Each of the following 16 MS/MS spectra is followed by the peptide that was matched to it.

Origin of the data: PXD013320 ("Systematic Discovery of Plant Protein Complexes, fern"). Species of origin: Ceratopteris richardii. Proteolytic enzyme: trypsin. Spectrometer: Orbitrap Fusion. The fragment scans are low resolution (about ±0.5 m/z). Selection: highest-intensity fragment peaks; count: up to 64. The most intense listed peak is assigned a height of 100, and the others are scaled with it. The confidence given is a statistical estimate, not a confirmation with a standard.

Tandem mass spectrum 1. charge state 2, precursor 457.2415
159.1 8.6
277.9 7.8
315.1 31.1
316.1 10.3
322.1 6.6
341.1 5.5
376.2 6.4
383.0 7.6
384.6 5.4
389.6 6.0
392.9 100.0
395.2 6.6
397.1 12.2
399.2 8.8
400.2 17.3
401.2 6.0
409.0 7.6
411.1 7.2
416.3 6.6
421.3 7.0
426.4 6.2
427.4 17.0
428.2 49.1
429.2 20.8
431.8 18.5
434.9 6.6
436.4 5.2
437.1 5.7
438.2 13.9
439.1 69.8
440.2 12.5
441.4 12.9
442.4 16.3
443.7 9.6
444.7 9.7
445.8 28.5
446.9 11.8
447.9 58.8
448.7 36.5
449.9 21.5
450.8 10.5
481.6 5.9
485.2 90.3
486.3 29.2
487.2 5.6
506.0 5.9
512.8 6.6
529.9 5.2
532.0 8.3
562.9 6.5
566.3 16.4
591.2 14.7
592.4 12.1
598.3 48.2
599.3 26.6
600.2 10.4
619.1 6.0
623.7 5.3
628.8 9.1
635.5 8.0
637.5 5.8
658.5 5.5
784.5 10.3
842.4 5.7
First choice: AGWIYFR isolated at M+1 (98%)
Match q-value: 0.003
Order taken from the database: F6-R7
Peak labels: imm(W) at 159.1 | b3 at 315.1 | y2 at 322.1 | y5++ at 392.9 | a4 at 400.2 | y6++ at 421.3 | b4 at 428.2 | prec-H2O++ at 447.9 | y3 at 485.2 | y3 isotope at 486.3 | b5 at 591.2 | y4 at 598.3 | y5 at 784.5

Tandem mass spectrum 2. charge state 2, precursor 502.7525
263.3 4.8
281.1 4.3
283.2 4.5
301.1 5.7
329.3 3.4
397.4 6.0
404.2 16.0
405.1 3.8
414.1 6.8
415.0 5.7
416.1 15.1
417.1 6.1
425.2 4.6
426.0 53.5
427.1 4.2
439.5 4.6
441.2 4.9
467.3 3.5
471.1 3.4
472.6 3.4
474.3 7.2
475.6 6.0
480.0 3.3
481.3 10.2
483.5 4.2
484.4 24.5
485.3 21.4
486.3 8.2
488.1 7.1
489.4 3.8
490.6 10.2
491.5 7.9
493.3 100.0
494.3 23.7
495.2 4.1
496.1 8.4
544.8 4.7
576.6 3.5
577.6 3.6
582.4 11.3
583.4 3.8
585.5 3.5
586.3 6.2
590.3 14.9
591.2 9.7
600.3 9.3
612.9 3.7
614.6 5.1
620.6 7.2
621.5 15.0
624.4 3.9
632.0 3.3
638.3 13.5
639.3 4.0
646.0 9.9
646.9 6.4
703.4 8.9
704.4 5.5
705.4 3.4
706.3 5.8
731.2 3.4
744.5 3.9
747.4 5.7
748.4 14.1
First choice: DGQLWTQR isolated at M+1 (95%)
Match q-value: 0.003
Order taken from the database: D1-Q3, T6-R8
Peak labels: b3 at 301.1 | y3 at 404.2 | y3 isotope at 405.1 | b4 at 414.1 | prec-H2O++ at 493.3 | b5-H2O at 582.4 | y4 at 590.3 | b5 at 600.3 | y5 at 703.4

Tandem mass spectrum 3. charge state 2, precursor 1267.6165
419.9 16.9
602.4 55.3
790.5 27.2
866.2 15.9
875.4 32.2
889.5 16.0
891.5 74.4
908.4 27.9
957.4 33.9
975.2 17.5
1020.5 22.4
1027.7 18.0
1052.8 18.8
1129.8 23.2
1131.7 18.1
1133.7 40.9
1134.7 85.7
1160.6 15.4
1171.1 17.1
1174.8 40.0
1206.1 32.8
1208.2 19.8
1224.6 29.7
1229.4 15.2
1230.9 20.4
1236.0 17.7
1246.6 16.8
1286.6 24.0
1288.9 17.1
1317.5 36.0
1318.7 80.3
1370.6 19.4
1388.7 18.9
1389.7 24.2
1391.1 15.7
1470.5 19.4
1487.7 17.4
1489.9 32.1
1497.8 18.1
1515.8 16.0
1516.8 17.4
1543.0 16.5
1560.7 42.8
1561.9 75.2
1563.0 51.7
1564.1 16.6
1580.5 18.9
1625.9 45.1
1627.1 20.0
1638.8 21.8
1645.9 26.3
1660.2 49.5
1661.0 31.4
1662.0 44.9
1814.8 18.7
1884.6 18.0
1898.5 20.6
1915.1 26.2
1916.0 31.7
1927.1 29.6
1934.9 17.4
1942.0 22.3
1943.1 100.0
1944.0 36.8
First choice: SEGGFDPNAVATAAILETSTPSVN(deam)GK (90%)
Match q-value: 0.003
Order taken from the database: S1-D6, P7-N8, S19-T20, P21-K26
Peak labels: y6 at 602.4 | y8 at 790.5 | y18++ at 866.2 | b9 at 875.4 | y9 at 891.5 | b10-NH3 at 957.4 | y10 at 1020.5 | b11-H2O at 1027.7 | y11 at 1133.7 | y12 at 1246.6 | b14 at 1288.9 | y13 at 1317.5 | y14 at 1388.7 | y15 at 1489.9 | b16-NH3 at 1497.8 | y16-H2O at 1543.0 | y16 at 1560.7 | b17-H2O at 1625.9 | b17-H2O isotope at 1627.1 | y17 at 1660.2 | y17 isotope at 1661.0 | b19-NH3 at 1814.8 | b20-H2O at 1915.1 | b20-H2O isotope at 1916.0 | y20 at 1942.0

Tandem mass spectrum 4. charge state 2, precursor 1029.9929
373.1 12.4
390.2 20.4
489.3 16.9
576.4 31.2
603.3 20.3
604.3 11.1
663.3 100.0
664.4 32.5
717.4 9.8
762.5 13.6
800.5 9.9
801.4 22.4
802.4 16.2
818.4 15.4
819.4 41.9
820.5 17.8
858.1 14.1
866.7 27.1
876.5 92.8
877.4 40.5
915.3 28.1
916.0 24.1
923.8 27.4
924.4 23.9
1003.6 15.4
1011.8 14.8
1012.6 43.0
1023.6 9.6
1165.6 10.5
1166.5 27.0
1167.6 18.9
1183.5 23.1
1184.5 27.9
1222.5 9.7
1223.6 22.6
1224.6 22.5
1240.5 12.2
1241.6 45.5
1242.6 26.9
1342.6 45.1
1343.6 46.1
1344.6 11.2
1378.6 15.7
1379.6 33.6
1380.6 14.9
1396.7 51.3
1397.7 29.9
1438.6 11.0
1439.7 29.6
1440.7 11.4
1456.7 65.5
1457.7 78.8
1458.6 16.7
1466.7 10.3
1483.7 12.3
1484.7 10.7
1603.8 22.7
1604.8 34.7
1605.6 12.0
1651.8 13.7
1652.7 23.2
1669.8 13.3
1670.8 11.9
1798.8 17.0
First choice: VIDQFNTW(diox)FGGVSSVQDK (90%)
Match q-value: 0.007
Order taken from the database: V1-Q4, Q16-K18
Peak labels: y3-NH3 at 373.1 | y3 at 390.2 | y4 at 489.3 | y5 at 576.4 | b5 at 603.3 | y6 at 663.3 | y6 isotope at 664.4 | b6 at 717.4 | y7 at 762.5 | b7-H2O at 800.5 | b7-NH3 or y8-H2O at 801.4 | b7 at 818.4 | y8 at 819.4 | y8 isotope at 820.5 | y9 at 876.5 | y9 isotope at 877.4 | y10 at 1023.6 | b9-H2O at 1165.6 | b9-NH3 at 1166.5 | b9-NH3 isotope at 1167.6 | b9 at 1183.5 | b10-H2O at 1222.5 | b10-NH3 or y11-H2O at 1223.6 | b10 at 1240.5 | y11 at 1241.6 | y11 isotope at 1242.6 | y12 at 1342.6 | y12 isotope at 1343.6 | b12-H2O at 1378.6 | b12-NH3 at 1379.6 | b12-NH3 isotope at 1380.6 | b12 at 1396.7 | b12 isotope at 1397.7 | y13-NH3 at 1439.7 | y13-NH3 isotope at 1440.7 | y13 at 1456.7 | b13-NH3 at 1466.7 | b13 at 1483.7 | b13 isotope at 1484.7 | y14 at 1603.8 | b15-H2O at 1651.8 | b15-NH3 at 1652.7 | b15 at 1669.8 | b15 isotope at 1670.8

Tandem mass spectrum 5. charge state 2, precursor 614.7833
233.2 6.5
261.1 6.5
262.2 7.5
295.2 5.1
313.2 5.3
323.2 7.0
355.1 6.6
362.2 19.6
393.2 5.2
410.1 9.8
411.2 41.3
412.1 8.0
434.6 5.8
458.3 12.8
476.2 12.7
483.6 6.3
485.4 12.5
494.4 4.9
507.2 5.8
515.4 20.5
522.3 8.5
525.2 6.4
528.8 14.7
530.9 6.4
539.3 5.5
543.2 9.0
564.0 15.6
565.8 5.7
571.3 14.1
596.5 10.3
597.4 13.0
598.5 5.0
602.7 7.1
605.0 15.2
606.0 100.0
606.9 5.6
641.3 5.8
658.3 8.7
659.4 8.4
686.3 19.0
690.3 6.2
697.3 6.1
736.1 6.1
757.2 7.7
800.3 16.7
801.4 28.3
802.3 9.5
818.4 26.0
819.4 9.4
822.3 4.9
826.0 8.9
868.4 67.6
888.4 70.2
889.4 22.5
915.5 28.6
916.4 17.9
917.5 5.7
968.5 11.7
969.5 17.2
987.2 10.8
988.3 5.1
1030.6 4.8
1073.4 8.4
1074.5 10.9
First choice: GPSVSDFQPSAH (99%)
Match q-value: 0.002
Order taken from the database: G1-P2, S10-A11
Peak labels: a4 at 313.2 | b4-H2O at 323.2 | y4-H2O at 393.2 | b5-H2O at 410.1 | y4 at 411.2 | y4 isotope at 412.1 | y9-H2O++ at 485.4 | y9++ at 494.4 | y5-NH3 at 522.3 | b6-H2O at 525.2 | y5 at 539.3 | b6 at 543.2 | prec-H2O++ at 606.0 | y6 at 686.3 | b7 at 690.3 | b8-H2O at 800.3 | y7 at 801.4 | y7 isotope at 802.3 | b8 at 818.4 | b8 isotope at 819.4 | y8 at 888.4 | y8 isotope at 889.4 | b9 at 915.5 | b9 isotope at 916.4 | y9-H2O at 969.5 | b11 at 1073.4 | y10 at 1074.5

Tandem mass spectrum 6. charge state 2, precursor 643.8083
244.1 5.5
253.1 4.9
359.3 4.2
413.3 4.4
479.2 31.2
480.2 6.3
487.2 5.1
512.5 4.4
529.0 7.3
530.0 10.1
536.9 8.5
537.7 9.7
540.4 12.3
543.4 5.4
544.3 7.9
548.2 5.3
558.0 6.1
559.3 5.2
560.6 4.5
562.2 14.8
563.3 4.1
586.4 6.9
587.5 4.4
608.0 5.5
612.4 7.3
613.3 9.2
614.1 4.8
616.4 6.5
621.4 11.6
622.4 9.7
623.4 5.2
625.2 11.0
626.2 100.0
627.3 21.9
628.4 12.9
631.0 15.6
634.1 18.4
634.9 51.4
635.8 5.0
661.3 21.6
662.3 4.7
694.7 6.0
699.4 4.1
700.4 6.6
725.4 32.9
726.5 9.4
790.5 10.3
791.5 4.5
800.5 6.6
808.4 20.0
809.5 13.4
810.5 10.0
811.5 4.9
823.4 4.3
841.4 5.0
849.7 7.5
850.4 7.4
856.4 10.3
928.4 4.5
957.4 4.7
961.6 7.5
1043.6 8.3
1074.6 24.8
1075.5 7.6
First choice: LDTTMVFPEPH (99%)
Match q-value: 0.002
Order taken from the database: L1-D2, P8-E9, P10-H11
Peak labels: y2 at 253.1 | b4-H2O at 413.3 | y4 at 479.2 | y4 isotope at 480.2 | y9++ at 530.0 | b5-H2O at 544.3 | b5 at 562.2 | b5 isotope at 563.3 | y5 at 626.2 | y5 isotope at 627.3 | prec-H2O++ at 634.9 | b6 at 661.3 | b6 isotope at 662.3 | y6 at 725.4 | y6 isotope at 726.5 | b7-H2O at 790.5 | b7-H2O isotope at 791.5 | b7 at 808.4 | b7 isotope at 809.5 | y7 at 856.4 | y8 at 957.4

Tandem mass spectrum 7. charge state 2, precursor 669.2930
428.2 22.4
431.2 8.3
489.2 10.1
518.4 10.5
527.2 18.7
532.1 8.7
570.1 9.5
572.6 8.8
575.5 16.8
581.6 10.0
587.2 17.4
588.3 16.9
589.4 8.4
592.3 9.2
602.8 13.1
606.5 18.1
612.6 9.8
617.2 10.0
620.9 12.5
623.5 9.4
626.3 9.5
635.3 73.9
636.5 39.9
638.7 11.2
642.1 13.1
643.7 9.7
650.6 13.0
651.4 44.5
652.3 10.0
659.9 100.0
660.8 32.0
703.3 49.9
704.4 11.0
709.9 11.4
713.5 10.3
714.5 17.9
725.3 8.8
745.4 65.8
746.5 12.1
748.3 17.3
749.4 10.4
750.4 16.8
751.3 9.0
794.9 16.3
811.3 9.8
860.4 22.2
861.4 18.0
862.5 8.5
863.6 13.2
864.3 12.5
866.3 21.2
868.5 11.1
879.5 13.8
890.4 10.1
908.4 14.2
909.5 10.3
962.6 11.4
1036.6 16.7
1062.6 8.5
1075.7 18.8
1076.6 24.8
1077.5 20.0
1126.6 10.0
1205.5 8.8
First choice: GGITEESADSEEL isolated at M+1 (99%)
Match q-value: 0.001
Order taken from the database: G1-E5, S7-A8, S10-E11
Peak labels: b6 at 587.2 | y5 at 592.3 | prec-H2O++ at 659.9 | b8 at 745.4 | b8 isotope at 746.5 | y7 at 750.4 | y7 isotope at 751.3 | b9 at 860.4 | y8 at 879.5 | b11 at 1076.6 | b11 isotope at 1077.5 | b12 at 1205.5

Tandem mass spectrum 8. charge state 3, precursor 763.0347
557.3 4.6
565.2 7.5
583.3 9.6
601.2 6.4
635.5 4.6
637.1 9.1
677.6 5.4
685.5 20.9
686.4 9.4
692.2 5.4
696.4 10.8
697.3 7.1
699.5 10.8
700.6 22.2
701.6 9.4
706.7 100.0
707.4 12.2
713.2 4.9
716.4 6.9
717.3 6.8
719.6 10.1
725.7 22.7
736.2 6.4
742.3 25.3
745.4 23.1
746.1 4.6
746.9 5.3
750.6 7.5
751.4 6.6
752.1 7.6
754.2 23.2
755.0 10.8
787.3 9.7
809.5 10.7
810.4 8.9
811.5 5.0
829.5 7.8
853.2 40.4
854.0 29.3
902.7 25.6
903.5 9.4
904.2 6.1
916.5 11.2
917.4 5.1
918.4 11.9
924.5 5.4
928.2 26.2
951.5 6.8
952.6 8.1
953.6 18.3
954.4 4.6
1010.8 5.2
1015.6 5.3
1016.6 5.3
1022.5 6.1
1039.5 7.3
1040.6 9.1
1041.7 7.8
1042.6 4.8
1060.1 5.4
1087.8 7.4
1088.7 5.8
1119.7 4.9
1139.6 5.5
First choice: IGPDTVSTM(ox)PDAAVEAFLDHGK (99%)
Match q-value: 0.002
Order taken from the database: I1-G2, P3-T5, T8-M9, P10-V14, F17-K22
Peak labels: b6-H2O at 565.2 | b6 at 583.3 | y12++ or b13++ at 637.1 | y13++ at 685.5 | y20+++ at 706.7 | y6 at 716.4 | y7 at 787.3 | y15++ at 809.5 | y16++ at 853.2 | y17++ at 902.7 | y8 at 916.5 | y8 isotope at 917.4 | b9 at 918.4

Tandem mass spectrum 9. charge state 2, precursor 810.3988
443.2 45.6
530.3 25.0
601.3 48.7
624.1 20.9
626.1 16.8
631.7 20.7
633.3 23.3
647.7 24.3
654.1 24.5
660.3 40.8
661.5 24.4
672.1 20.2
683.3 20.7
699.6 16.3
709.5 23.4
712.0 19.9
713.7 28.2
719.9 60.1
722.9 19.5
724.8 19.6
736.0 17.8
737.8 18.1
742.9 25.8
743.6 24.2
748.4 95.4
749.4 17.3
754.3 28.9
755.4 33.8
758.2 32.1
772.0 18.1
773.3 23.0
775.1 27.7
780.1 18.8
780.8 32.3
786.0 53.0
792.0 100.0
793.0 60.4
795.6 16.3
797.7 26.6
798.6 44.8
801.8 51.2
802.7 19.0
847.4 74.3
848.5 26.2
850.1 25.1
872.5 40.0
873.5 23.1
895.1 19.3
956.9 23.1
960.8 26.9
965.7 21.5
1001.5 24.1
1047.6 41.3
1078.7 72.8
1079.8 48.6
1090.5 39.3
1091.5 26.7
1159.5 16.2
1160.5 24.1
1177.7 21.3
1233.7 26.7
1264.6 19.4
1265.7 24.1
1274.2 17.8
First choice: SLDAGESIVFASSLSH (99%)
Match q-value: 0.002
Order taken from the database: S1-A4, G5-E6, L14-H16
Peak labels: y4 at 443.2 | y5 at 530.3 | y6 at 601.3 | b7 at 660.3 | y7 at 748.4 | y7 isotope at 749.4 | b8-H2O at 755.4 | b8 at 773.3 | prec-H2O++ at 801.8 | y8 at 847.4 | y8 isotope at 848.5 | b9 at 872.5 | b9 isotope at 873.5 | b10-H2O at 1001.5 | y10 at 1047.6 | b11 at 1090.5 | b11 isotope at 1091.5 | b12-H2O at 1159.5 | b12 at 1177.7 | y12 at 1233.7 | b13 at 1264.6

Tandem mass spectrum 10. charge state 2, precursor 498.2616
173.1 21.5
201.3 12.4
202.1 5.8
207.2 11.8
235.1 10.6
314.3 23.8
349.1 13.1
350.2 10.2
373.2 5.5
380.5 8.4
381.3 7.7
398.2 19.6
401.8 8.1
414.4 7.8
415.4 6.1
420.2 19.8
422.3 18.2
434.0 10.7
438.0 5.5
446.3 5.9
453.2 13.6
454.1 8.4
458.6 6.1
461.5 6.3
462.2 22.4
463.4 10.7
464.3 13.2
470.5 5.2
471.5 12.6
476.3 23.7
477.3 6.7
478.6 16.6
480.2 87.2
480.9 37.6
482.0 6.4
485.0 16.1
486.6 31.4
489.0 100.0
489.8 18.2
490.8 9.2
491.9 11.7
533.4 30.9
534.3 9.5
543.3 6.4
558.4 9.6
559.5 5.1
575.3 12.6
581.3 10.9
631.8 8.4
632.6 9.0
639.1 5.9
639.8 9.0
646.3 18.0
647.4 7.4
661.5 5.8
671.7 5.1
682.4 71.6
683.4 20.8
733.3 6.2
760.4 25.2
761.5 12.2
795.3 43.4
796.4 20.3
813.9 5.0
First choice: AYN(deam)ILASSR (85%) / another sequence or form (15%)
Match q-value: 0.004
Order taken from the database: A1-Y2, S7-R9
Peak labels: a2 at 207.2 | b2 at 235.1 | y3 at 349.1 | y4 at 420.2 | b4-NH3 at 446.3 | prec-H2O++ at 489.0 | y5 at 533.4 | y5 isotope at 534.3 | y6 at 646.3

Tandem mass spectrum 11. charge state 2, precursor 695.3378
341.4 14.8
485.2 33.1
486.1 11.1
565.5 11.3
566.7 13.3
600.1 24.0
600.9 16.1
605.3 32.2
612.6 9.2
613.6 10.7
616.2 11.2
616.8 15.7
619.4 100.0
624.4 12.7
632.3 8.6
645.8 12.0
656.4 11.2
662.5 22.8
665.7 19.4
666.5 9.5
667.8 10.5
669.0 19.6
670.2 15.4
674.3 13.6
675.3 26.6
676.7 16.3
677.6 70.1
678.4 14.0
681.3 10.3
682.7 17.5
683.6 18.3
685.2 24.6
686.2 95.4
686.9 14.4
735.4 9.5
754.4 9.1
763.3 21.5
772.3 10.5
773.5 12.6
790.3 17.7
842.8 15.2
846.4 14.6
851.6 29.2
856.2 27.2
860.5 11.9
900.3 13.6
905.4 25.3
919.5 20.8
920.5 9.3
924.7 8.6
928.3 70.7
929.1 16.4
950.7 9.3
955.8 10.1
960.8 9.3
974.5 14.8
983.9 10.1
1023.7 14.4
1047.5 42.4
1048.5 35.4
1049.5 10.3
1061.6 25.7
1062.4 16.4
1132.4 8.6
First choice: GTVASENMDPLQK (99%)
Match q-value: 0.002
Order taken from the database: G1-V3, E6-M8, P10-K13
Peak labels: y4 at 485.2 | y4 isotope at 486.1 | y5 at 600.1 | prec-H2O++ at 686.2 | b8-H2O at 772.3 | b8 at 790.3 | b9 at 905.4 | y8 at 974.5 | y9 at 1061.6 | y9 isotope at 1062.4 | y10 at 1132.4

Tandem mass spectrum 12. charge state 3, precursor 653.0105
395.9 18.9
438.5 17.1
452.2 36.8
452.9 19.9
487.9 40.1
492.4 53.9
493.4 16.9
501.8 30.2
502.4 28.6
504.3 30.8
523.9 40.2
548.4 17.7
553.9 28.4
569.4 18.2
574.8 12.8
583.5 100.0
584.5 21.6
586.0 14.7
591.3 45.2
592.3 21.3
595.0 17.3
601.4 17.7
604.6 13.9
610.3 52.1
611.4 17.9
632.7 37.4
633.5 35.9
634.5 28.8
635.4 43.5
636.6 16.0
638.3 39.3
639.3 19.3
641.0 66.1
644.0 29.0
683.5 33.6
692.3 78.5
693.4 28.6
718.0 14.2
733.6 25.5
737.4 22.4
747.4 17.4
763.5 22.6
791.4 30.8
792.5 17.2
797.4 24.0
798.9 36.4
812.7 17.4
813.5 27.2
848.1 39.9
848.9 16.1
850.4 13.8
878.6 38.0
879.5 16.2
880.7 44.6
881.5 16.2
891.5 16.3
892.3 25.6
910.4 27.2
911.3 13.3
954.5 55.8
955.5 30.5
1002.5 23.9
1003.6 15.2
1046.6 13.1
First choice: HTEVGASDLPVLVFQTSR isolated at M+1 (99%)
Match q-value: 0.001
Order taken from the database: H1-L9, Q15-T16
Peak labels: b10++ at 504.3 | y9++ at 523.9 | b11++ at 553.9 | b12++ at 610.3 | y5 at 638.3 | y5 isotope at 639.3 | b14++ at 733.6 | y6 at 737.4 | b8 or b15++ at 797.4 | b16++ at 848.1 | y7 at 850.4 | b17++ at 891.5 | b9 at 910.4 | b9 isotope at 911.3 | y9 at 1046.6

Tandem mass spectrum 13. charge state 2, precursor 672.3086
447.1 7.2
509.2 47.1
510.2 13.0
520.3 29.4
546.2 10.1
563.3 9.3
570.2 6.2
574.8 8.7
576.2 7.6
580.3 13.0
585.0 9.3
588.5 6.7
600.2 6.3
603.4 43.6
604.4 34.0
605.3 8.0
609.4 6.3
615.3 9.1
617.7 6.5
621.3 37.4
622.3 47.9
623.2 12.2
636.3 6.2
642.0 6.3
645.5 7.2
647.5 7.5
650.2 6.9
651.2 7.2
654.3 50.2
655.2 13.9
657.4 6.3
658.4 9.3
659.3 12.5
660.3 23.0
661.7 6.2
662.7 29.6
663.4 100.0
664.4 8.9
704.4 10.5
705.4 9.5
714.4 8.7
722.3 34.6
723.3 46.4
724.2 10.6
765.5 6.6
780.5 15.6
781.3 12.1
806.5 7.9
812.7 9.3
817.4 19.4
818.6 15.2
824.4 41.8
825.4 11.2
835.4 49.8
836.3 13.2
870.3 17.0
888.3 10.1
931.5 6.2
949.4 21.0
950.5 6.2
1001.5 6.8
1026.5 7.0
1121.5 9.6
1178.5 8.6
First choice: VDTGFTTINGDGF (99%)
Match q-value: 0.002
Order taken from the database: V1-F5, G10-D11
Peak labels: y5 at 509.2 | y5 isotope at 510.2 | b5 at 520.3 | b6 at 621.3 | y6 at 622.3 | y6 isotope at 623.2 | prec-H2O++ at 663.4 | b7-H2O at 704.4 | b7 at 722.3 | y7 at 723.3 | y7 isotope at 724.2 | b8-H2O at 817.4 | y8 at 824.4 | y8 isotope at 825.4 | b8 at 835.4 | b8 isotope at 836.3 | b9-H2O at 931.5 | b9 at 949.4 | b9 isotope at 950.5 | b11 at 1121.5 | b12 at 1178.5

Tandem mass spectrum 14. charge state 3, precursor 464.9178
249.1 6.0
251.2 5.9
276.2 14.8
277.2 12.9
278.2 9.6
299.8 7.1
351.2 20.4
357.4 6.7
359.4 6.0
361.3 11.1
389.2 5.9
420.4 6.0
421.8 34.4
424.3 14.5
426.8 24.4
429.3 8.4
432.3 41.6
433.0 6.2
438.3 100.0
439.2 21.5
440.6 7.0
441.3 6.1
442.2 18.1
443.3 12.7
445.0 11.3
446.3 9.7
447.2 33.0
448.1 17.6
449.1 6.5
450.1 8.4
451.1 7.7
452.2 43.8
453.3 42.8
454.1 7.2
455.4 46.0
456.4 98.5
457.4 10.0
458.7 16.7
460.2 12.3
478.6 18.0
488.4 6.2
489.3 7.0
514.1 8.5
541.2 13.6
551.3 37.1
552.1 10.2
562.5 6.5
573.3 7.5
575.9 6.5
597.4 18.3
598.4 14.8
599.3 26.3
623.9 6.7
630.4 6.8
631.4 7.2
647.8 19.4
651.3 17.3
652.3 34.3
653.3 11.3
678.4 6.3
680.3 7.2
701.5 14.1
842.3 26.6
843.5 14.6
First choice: AKIEVGDEIGSFK (99%)
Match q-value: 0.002
Order taken from the database: A1-K2, I3-E4, G10-F12
Peak labels: y5++ or y2-H2O at 276.2 | b6++ at 299.8 | b7++ at 357.4 | b8++ at 421.8 | y8++ at 426.8 | y4 at 438.3 | y4 isotope at 439.2 | b4 at 442.2 | b9++ at 478.6 | y5 at 551.3 | y5 isotope at 552.1 | y11++ at 597.4 | b12++ at 623.9 | y6 at 680.3 | b8 at 842.3 | b8 isotope at 843.5

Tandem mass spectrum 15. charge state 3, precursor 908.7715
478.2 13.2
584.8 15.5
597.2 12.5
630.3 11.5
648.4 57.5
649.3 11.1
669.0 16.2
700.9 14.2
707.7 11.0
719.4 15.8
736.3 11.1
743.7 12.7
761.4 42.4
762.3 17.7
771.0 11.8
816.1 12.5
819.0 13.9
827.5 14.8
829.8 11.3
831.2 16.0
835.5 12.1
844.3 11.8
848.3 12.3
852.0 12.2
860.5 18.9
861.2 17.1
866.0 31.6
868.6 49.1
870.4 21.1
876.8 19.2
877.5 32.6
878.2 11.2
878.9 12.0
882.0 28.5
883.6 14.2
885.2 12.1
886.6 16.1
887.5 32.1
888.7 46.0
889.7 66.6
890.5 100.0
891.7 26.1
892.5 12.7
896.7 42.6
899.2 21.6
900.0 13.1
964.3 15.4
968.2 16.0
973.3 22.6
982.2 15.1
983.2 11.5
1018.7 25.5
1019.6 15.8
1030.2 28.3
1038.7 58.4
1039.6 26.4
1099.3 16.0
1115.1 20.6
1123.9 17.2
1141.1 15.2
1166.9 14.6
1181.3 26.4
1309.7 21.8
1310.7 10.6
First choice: LRGEAMQAAADATQGSM(ox)ASVIGLDSEK isolated at M+1 (90%)
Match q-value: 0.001
Order taken from the database: L1-A5, M6-T13, S16-M17, G22-L23, S25-K27
Peak labels: y4 at 478.2 | y6 at 648.4 | y6 isotope at 649.3 | y14++ at 719.4 | b15++ at 736.3 | y7 at 761.4 | y7 isotope at 762.3 | y8 at 860.5 | b18++ at 888.7 | b20++ at 982.2 | y10 at 1018.7 | y10 isotope at 1019.6 | b21++ at 1038.7 | y22++ at 1099.3 | b23++ at 1123.9 | b24++ at 1181.3 | y13 at 1309.7 | y13 isotope at 1310.7

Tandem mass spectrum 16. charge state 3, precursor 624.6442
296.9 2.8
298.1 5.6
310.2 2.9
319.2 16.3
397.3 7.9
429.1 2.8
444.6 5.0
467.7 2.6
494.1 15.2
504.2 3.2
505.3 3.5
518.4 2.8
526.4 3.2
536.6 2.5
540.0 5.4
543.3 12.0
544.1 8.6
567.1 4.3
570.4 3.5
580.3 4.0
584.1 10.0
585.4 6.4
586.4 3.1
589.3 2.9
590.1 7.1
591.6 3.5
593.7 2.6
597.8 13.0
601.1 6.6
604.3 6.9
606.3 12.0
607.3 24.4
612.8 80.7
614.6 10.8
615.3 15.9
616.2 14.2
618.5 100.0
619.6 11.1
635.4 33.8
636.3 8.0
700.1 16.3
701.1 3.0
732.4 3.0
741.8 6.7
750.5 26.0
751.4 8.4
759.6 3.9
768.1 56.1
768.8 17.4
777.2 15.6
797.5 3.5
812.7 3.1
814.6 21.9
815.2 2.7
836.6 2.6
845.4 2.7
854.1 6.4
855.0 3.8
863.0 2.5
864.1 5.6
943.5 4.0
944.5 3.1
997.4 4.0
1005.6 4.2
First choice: QDKTEGPEEGRLPDATK isolated at M+1 (99%)
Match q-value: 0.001
Order taken from the database: Q1-D2, P7-E8, E9-R11, L12-D14, A15-K17
Peak labels: y3 at 319.2 | y9++ at 494.1 | y15+++ at 543.3 | y11-H2O++ at 597.8 | y11++ at 607.3 | b11++ at 614.6 | prec-H2O+++ at 618.5 | y12++ at 635.4 | y13++ at 700.1 | y14++ at 750.5 | b14-H2O++ at 768.1 | b14++ at 777.2 | y15++ at 814.6